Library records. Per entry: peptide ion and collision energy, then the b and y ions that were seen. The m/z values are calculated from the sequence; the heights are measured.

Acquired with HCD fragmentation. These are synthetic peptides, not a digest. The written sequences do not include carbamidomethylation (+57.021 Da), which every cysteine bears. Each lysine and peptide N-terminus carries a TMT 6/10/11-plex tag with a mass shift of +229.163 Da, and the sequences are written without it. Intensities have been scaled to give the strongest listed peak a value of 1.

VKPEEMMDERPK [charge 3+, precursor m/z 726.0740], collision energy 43
237.17 <0.130> (y2++), 315.22 <0.190> (y3++), 329.24 <0.430> (b1), 343.75 <0.090> (b2++)
376.28 <0.480> (y1), 379.74 <0.550> (y4++), 456.80 <0.050> (b4++), 473.33 <1.000> (y2)
521.32 <0.170> (b5++), 586.84 <0.070> (b6++), 629.43 <0.090> (y3), 686.50 <0.190> (b2)
709.87 <0.080> (b8++), 745.86 <0.030> (y10++), 758.47 <0.470> (y4), 774.40 <0.040> (b9++)
873.50 <0.050> (y5), 924.49 <0.030> (y11++), 1004.54 <0.030> (y6), 1135.58 <0.030> (y7)
1172.67 <0.030> (b6), 1264.62 <0.070> (y8), 1418.74 <0.050> (b8), 1490.72 <0.160> (y10)

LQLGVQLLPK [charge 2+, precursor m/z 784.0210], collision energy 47
343.25 <0.650> (b1), 376.28 <0.290> (y1), 471.31 <0.750> (b2), 473.33 <1.000> (y2)
584.40 <0.210> (b3), 586.41 <0.090> (y3), 641.42 <0.490> (b4), 699.50 <0.010> (y4)
740.49 <0.270> (b5), 868.55 <0.280> (b6), 981.63 <0.060> (b7), 1094.71 <0.010> (b8)

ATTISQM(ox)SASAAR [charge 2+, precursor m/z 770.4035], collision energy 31
175.12 <0.800> (y1), 301.21 <1.000> (b1), 402.26 <0.600> (b2), 503.30 <0.600> (b3)
562.29 <0.200> (y6), 616.39 <0.600> (b4), 703.42 <0.400> (b5), 831.48 <0.200> (b6)
924.42 <0.200> (y9)

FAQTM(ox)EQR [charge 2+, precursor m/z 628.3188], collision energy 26
175.12 <0.270> (y1), 303.18 <1.000> (y2), 377.24 <0.260> (b1), 432.22 <0.030> (y3)
448.28 <0.110> (b2), 576.33 <0.140> (b3), 579.26 <0.030> (y4), 677.38 <0.130> (b4)
680.30 <0.040> (y5), 808.36 <0.060> (y6), 824.42 <0.120> (b5), 879.40 <0.210> (y7)
953.46 <0.690> (b6), 1081.52 <0.190> (b7)

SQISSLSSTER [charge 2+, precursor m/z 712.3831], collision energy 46
175.12 <1.000> (y1), 290.14 <0.040> (y5++), 304.16 <0.120> (y2), 317.20 <0.520> (b1)
405.21 <0.070> (y3), 445.26 <0.910> (b2), 492.24 <0.080> (y4), 558.34 <0.360> (b3)
579.27 <0.090> (y5), 645.38 <0.390> (b4), 692.36 <0.060> (y6), 732.41 <0.420> (b5)
779.39 <0.070> (y7), 845.49 <0.090> (b6), 866.42 <0.130> (y8), 932.53 <0.060> (b7)
979.51 <0.060> (y9), 1019.56 <0.020> (b8), 1107.56 <0.040> (y10)

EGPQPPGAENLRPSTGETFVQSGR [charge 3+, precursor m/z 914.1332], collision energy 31
359.21 <0.500> (b1), 641.35 <1.000> (b4), 738.40 <0.500> (b5), 1050.53 <1.000> (y20++)
1191.59 <1.000> (y23++), 1265.61 <1.000> (y12)

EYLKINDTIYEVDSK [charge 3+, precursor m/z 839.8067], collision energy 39
359.21 <0.610> (b1), 376.28 <0.560> (y1), 463.31 <0.990> (y2), 496.81 <0.260> (b4++)
522.28 <0.510> (b2), 553.35 <0.090> (b5++), 578.33 <0.310> (y3), 610.38 <0.180> (b6++)
635.36 <0.350> (b3), 667.89 <1.000> (b7++), 677.40 <0.210> (y4), 718.41 <0.220> (b8++)
774.96 <0.060> (b9++), 806.45 <0.170> (y5), 856.49 <0.040> (b10++), 969.51 <0.190> (y6)
992.62 <0.140> (b4), 1082.59 <0.050> (y7), 1183.64 <0.070> (y8)

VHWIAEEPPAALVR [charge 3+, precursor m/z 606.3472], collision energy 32
175.12 <0.060> (y1), 233.65 <0.020> (b2++), 274.19 <0.010> (y2), 313.70 <0.170> (y6++)
326.69 <0.700> (b3++), 329.24 <0.060> (b1), 362.23 <0.610> (y7++), 383.23 <0.300> (b4++)
387.27 <0.020> (y3), 418.75 <0.380> (b5++), 458.31 <0.040> (y4), 466.30 <0.750> (b2)
483.27 <0.320> (b6++), 529.35 <0.060> (y5), 547.80 <0.150> (b7++), 596.32 <0.040> (b8++)
626.40 <0.420> (y6), 652.38 <0.360> (b3), 723.45 <1.000> (y7), 765.46 <0.200> (b4)
836.50 <0.090> (b5), 852.49 <0.160> (y8), 965.54 <0.090> (b6), 981.54 <0.170> (y9)
1052.57 <0.360> (y10), 1094.58 <0.130> (b7), 1165.66 <0.040> (y11)

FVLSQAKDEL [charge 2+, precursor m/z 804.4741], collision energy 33
377.24 <0.023> (b1), 476.31 <0.025> (b2), 589.39 <0.015> (b3), 616.89 <0.012> (b7++)
674.41 <0.049> (b8++), 676.42 <0.007> (b4), 733.43 <0.005> (y4), 738.93 <0.026> (b9++)
804.47 <1.000> (y5), 875.52 <0.005> (b6), 932.53 <0.005> (y6), 1019.56 <0.016> (y7)
1132.64 <0.016> (y8), 1231.71 <0.012> (y9)

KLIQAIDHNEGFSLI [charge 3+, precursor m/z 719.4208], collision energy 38
132.10 <0.030> (y1), 245.19 <0.050> (y2), 294.22 <0.040> (b1++), 350.76 <0.080> (b2++)
407.30 <0.120> (b3++), 471.33 <0.110> (b4++), 506.85 <0.200> (b5++), 563.39 <0.140> (b6++)
587.43 <0.030> (b1), 620.91 <1.000> (b7++), 689.43 <0.250> (b8++), 700.51 <0.020> (b2)
746.46 <0.130> (b9++), 810.98 <0.060> (b10++), 813.60 <0.030> (b3), 839.49 <0.080> (b11++)
913.02 <0.020> (b12++), 941.65 <0.020> (b4), 956.54 <0.010> (b13++), 1012.69 <0.030> (b5)
1125.78 <0.030> (b6), 1240.80 <0.070> (b7)

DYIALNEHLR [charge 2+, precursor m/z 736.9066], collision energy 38
175.12 <1.000> (y1), 288.20 <0.170> (y2), 345.20 <0.710> (b1), 425.26 <0.540> (y3)
508.26 <0.450> (b2), 621.34 <0.530> (b3), 649.85 <0.150> (b9++), 692.38 <0.640> (b4)
781.43 <0.140> (y6), 805.47 <0.390> (b5), 852.47 <0.440> (y7), 919.51 <0.360> (b6)
965.55 <0.190> (y8), 1048.55 <0.710> (b7), 1128.62 <0.440> (y9), 1298.69 <0.130> (b9)

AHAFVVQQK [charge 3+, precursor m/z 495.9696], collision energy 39
219.64 <0.360> (b2++), 255.16 <0.720> (b3++), 301.21 <0.120> (b1), 316.70 <0.010> (y3++)
328.69 <0.800> (b4++), 376.28 <0.590> (y1), 378.22 <0.200> (b5++), 427.76 <0.010> (b6++)
438.27 <0.610> (b2), 504.33 <0.570> (y2), 509.30 <1.000> (b3), 593.35 <0.060> (y8++)
632.39 <0.410> (y3), 656.37 <0.560> (b4), 731.46 <0.220> (y4), 755.44 <0.180> (b5)
830.53 <0.030> (y5), 854.51 <0.040> (b6)

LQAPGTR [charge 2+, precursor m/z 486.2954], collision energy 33
175.12 <1.000> (y1), 343.25 <0.350> (b1), 430.24 <0.260> (y4), 471.31 <0.500> (b2)
501.28 <0.210> (y5), 542.35 <0.960> (b3), 629.34 <0.520> (y6), 696.42 <0.330> (b5)
797.47 <0.310> (b6)